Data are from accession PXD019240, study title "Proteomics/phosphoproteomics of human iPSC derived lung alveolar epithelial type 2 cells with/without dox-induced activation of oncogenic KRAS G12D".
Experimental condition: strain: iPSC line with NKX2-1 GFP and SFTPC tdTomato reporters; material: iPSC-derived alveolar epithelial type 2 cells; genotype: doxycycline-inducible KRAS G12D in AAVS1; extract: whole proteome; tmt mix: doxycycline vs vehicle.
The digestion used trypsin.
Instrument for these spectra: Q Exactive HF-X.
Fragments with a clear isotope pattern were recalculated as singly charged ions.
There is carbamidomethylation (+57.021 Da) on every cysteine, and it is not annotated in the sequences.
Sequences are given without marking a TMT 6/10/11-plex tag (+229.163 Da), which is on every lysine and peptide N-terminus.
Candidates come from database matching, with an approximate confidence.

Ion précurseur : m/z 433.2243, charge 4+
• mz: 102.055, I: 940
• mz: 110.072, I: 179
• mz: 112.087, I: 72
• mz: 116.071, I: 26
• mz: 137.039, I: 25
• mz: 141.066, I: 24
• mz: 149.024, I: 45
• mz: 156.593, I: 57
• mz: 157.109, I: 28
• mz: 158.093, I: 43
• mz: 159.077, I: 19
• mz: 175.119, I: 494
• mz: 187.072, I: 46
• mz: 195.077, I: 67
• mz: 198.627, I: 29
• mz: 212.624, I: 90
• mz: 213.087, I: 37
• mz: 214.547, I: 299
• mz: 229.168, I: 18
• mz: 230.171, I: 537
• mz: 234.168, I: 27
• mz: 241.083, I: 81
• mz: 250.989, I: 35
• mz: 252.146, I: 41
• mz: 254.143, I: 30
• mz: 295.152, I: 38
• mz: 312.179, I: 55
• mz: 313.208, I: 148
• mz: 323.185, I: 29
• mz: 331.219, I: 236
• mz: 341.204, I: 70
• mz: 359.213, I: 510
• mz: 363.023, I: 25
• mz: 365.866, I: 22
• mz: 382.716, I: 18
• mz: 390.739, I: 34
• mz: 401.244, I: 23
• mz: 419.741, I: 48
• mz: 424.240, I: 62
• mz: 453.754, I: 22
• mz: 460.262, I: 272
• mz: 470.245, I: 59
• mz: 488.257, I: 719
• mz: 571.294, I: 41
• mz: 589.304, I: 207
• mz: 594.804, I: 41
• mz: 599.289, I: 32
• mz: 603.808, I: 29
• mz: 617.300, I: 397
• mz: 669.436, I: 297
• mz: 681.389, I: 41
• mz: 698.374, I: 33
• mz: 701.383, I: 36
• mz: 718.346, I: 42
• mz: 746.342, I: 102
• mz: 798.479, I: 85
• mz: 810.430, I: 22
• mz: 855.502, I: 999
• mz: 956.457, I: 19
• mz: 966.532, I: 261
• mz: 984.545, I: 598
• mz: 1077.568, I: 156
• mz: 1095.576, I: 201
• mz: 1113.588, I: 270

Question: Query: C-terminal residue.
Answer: Arginine, symbol R.

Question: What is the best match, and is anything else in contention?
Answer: {"EEEEEGEKHR": 0.99}

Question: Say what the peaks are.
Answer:
y5 855.502
imm E 102.055
b2 488.257
y6 984.545
whole tag 230.171
b1 359.213
y1 175.119
b3 617.300
y3 669.436
a2 460.262
y7 1113.588
y6-H2O 966.532
a1 331.219
a3 589.304
y7-H2O 1095.576
imm H 110.072
b4 746.342
y4 798.479
imm R-NH3 112.087
b2-H2O 470.245
y2++ 156.593
y2 312.179
y5-NH3++ 419.741
int(EG) 187.072
y1-NH3 158.093
a4 718.346
int(GEKH) 681.389
y2-NH3 295.152
y4-H2O++ 390.739
b3-H2O 599.289
y1-H2O 157.109
int(EG-CO) 159.077

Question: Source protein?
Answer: Coiled-coil domain-containing protein 12 (CCDC12, Q8WUD4), residues 46 to 55.

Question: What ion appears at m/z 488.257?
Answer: That peak, m/z 488.257, is b2: the first 2 residues (EE), charge 1+.

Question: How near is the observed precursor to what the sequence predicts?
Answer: The mass error is -0.2 ppm, as the calculated m/z is 433.2244.